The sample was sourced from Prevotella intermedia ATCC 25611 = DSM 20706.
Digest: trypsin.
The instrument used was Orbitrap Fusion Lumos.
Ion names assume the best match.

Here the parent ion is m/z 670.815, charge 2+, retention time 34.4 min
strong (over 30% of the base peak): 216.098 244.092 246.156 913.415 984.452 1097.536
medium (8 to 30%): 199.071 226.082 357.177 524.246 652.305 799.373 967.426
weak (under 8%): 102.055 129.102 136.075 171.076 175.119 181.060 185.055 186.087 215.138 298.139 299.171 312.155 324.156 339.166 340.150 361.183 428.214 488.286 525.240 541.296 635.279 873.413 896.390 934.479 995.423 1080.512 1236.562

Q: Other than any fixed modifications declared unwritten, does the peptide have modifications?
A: Negative.

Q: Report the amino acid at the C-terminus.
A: R (arginine).

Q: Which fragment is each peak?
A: {"y1 +R": 175.119, "y2 +A": 246.156, "y3 +D": 361.183, "y4 +Y": 524.246, "y5 +Q": 652.305, "y6 +F": 799.373, "y7 +N": 913.415, "y8 +A": 984.452, "y9 +I": 1097.536, "b2 +NE": 244.092, "b3 +I": 357.177, "b4 +A": 428.214, "y5-NH3": 635.279, "y7-NH3": 896.390, "y8-NH3": 967.426, "y9-NH3": 1080.512, "b2-H2O": 226.082, "b3-H2O": 339.166, "b3-NH3": 340.150, "a2": 216.098, "int AN": 186.087, "int IAN": 299.171, "imm E": 102.055, "imm Y": 136.075}

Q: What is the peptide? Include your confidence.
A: NEIANFQYDAR [99%]

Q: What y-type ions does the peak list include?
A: y1, y2, y3, y4, y5, y6, y7, y8 and y9.

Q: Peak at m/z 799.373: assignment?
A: m/z 799.373, ion y6, the last 6 residues (FQYDAR), charge 1+.